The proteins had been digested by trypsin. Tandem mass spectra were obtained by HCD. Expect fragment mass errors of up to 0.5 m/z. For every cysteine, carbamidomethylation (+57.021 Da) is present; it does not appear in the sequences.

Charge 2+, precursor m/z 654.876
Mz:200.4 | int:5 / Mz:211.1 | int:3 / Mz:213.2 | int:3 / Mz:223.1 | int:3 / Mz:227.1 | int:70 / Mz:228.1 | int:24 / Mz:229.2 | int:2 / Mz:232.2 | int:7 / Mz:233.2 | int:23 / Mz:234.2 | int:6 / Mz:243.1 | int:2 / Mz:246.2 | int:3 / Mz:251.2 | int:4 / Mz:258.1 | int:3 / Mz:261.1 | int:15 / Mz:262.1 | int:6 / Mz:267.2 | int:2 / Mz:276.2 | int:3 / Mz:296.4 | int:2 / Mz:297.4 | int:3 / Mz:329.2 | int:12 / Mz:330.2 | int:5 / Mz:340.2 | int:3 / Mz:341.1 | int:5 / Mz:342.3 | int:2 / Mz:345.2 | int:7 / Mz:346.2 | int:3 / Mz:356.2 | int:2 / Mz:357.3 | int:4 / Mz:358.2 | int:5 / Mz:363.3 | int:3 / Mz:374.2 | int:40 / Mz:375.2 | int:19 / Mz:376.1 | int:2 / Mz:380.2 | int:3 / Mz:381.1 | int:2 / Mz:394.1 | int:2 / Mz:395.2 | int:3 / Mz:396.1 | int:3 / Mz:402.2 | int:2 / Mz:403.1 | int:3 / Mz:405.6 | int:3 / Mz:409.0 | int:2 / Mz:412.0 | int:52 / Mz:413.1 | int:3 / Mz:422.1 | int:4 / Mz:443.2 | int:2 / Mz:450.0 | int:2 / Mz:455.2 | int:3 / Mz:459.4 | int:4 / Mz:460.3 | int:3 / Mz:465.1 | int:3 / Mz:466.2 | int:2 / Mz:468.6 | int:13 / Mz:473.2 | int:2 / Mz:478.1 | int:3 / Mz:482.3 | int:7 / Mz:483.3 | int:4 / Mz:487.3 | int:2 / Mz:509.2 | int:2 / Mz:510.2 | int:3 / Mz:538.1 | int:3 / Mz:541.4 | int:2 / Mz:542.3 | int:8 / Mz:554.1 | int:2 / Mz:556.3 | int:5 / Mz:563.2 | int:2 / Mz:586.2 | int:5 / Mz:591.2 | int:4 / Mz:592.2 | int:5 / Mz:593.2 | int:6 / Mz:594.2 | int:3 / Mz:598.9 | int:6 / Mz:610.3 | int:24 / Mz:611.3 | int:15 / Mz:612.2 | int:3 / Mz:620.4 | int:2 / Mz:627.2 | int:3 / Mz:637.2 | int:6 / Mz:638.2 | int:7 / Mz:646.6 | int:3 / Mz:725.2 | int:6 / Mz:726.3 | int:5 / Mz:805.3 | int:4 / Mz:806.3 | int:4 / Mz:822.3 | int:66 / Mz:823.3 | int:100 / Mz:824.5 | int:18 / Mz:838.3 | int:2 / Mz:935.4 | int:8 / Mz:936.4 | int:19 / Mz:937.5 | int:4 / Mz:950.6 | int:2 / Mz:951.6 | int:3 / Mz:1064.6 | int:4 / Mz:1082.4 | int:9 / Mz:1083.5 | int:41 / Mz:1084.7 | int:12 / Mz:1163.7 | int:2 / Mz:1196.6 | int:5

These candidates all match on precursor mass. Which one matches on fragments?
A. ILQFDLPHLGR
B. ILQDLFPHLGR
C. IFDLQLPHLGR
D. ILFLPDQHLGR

Final answer: D, ILFLPDQHLGR. Matching the b and y ions to the spectrum gives 7 for A, 9 for B, 5 for C and 15 for D.

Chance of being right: 0.99
Ions assigned: 227.1 b2; 232.2 y2; 345.2 y3; 356.2 b3-H2O; 374.2 b3; 412.0 y7++; 468.6 y8++; 482.3 y4; 487.3 b4; 610.3 y5; 725.2 y6; 805.3 y7-NH3; 822.3 y7; 936.4 a8; 1064.6 y9-H2O; 1082.4 y9